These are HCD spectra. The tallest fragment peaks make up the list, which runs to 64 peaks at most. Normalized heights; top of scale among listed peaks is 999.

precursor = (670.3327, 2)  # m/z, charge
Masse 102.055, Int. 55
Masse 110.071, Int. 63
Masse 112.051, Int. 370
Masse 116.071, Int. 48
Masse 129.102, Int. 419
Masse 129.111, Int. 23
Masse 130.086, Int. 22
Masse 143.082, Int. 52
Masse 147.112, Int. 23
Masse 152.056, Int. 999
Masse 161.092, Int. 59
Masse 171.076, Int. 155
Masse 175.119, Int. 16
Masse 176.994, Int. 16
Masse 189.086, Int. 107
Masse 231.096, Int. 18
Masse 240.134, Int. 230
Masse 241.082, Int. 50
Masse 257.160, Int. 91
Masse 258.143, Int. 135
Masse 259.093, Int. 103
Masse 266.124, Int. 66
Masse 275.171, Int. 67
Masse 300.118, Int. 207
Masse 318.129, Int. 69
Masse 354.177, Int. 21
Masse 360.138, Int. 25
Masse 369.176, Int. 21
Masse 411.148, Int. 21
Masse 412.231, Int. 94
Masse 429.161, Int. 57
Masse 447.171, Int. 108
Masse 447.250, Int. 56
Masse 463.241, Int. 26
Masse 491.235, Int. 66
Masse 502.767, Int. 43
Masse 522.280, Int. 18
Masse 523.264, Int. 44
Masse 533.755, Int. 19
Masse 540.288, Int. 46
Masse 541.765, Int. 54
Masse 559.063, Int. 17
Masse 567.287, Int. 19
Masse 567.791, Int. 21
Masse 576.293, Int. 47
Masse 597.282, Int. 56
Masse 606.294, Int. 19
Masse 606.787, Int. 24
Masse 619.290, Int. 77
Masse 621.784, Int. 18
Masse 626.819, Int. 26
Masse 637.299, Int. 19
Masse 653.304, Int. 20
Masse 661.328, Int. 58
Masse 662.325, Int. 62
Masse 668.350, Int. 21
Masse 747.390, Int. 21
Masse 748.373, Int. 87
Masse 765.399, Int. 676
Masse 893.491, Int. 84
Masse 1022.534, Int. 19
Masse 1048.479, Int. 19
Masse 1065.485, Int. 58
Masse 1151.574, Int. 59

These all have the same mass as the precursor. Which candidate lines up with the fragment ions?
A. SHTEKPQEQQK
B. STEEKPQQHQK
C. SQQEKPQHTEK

Answer: B

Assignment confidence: secure
Peak identities: y1 (147.112); y2 (275.171); y3 (412.231); y4 (540.288); y5 (668.350); y6 (765.399); y7 (893.491); y7(2+) (447.250); y8 (1022.534); y9 (1151.574); y9(2+) (576.293); y10(2+) (626.819); b2 (189.086); b3 (318.129); b4 (447.171); b9 (1065.485); b10(2+) (597.282); y1-H2O (129.102); y1-NH3 (130.086); y2-H2O (257.160); y2-NH3 (258.143); y4-H2O (522.280); y4-NH3 (523.264); y6-NH3 (748.373); y8-H2O(2+) (502.767); y9-H2O(2+) (567.287); b2-H2O (171.076); b3-H2O (300.118); b4-H2O (429.161); a2 (161.092); precursor-H2O(2+) (661.328); internal TE (231.096); internal EE-H2O (241.082); internal EE (259.093); internal QH (266.124); internal PQQ (354.177); internal TEE (360.138); internal PQQH (491.235); internal PQQHQ (619.290); imm(E) (102.055); imm(H) (110.071); y9-H2O(2+)+i (567.791)